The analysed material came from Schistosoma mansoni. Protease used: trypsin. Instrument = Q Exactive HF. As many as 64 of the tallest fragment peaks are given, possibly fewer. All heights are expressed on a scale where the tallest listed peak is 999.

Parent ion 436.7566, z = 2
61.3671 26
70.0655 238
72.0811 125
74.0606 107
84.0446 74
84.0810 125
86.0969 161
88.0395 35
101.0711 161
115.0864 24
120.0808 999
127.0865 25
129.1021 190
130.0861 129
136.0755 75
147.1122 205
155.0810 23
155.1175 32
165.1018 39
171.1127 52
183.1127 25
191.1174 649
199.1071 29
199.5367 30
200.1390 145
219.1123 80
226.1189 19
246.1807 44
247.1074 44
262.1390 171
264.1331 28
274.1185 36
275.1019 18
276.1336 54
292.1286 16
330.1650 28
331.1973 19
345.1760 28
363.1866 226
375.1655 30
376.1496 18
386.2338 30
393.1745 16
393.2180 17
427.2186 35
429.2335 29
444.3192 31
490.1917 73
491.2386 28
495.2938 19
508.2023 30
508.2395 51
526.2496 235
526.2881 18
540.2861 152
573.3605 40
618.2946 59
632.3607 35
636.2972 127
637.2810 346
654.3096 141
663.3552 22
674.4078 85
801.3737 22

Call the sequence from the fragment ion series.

Neutral mass 871.499 Da (precursor m/z 436.7566, 2+).

y series | from C-terminus | start H2O + H+ (19.018):
y1 147.1122: +128.0944 = K
y2 246.1807: +99.0685 = V
y4 444.3192: +198.1385 = maybe V + V
y5 573.3605: +129.0413 = E
y6 674.4078: +101.0473 = T
Difference between MH+ and the last y ion: 198.10 = a gap consistent with P + T

These singly charged ions give only part of the sequence: [198.10 Da]TE[198.1385 Da]VK.

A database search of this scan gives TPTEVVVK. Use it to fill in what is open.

The gap of 198.10 is TP, calculated 198.100.
The gap of 198.1385 is VV, calculated 198.137.
The peptide's calculated mass is 871.501 Da.

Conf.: 0.99
Assignments:
immonium P: 70.07
y1: 147.11
y1-H2O: 129.10
y1-NH3: 130.09
immonium K-NH3: 84.08
immonium V: 72.08
a1: 74.06
y6: 674.41
immonium E-H2O: 84.04
a2: 171.11
y2: 246.18
y5: 573.36
y4: 444.32
y7²⁺: 386.23
b2: 199.11
Likely interfering peptide: AFQYTDK, 2+, precursor 436.71. Ions: b2 219.11, y2 262.14, y3 363.19, y4 526.25, y5 654.31, y6 801.37